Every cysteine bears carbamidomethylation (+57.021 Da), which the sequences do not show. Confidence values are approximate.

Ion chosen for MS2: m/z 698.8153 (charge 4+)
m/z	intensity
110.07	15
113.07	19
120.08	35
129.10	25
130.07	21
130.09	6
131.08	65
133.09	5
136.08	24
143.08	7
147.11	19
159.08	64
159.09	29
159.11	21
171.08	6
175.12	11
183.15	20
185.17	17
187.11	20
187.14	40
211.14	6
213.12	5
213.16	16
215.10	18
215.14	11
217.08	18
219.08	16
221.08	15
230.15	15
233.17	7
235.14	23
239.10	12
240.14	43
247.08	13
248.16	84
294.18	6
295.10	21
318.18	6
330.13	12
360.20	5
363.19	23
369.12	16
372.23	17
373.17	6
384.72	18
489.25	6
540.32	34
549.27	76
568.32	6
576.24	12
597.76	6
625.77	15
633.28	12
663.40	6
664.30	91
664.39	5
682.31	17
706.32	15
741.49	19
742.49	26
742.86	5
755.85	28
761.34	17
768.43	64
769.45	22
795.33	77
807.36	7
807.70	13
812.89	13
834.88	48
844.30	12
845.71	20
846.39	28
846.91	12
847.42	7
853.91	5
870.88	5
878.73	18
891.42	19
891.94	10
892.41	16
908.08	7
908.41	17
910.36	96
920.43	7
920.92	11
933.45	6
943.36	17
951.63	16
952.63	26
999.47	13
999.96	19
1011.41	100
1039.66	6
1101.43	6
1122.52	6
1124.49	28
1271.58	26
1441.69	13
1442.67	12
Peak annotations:
m/z 147.11: y1 +K
m/z 248.16: y2 +T
m/z 363.19: y3 +D
m/z 549.27: y4 +W
m/z 664.30: y5 +D
m/z 795.33: y6 +M
m/z 910.36: y7 +D
m/z 1011.41: y8 +T
m/z 1124.49: y9 +I
m/z 1271.58: y10 +F
m/z 1441.69: y12 +GL
m/z 807.36: y20+++
m/z 845.71: y21+++ +D
m/z 878.73: y22+++ +V
m/z 159.08: b2 +AS
m/z 373.17: b4 +VD
m/z 1101.43: b10
m/z 761.34: b14++
m/z 834.88: b15++ +F
m/z 891.42: b16++ +I
m/z 999.47: b18++ +TD
m/z 129.10: y1-H2O
m/z 130.09: y1-NH3
m/z 240.14: b3-H2O
m/z 131.08: a2
m/z 230.15: a3
m/z 159.11: int SV-CO
m/z 187.11: int SV
m/z 187.14: int IT-CO
m/z 215.10: int VD
m/z 215.14: int IT
m/z 217.08: int TD
m/z 219.08: int DM-CO
m/z 247.08: int DM
m/z 318.18: int GLF
m/z 330.13: int DVD
m/z 110.07: imm H
m/z 120.08: imm F
m/z 159.09: imm W
m/z 807.70: y20+++ isotope
Rank 1: ASVDVDMHMDLHGLFITDMDWDTK
ID confidence: 0.99
Other possibilities: n/a
Mods: none
Calculated monoisotopic mass: 2791.2292 Da
Precursor error: +1.0 ppm
Protein match: Beta,beta-carotene 15,15'-dioxygenase (BCO1, Q9HAY6)
Residues: 503-526
Protein's organism: Homo sapiens
Measured neutral mass: 2791.232 Da
Order not shown by the fragments: A1-S2, V5-D10, L11-H12, G13-L14

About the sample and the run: Sample species: Homo sapiens. Peptides were produced with trypsin as the protease. MS2 fragmentation method: HCD.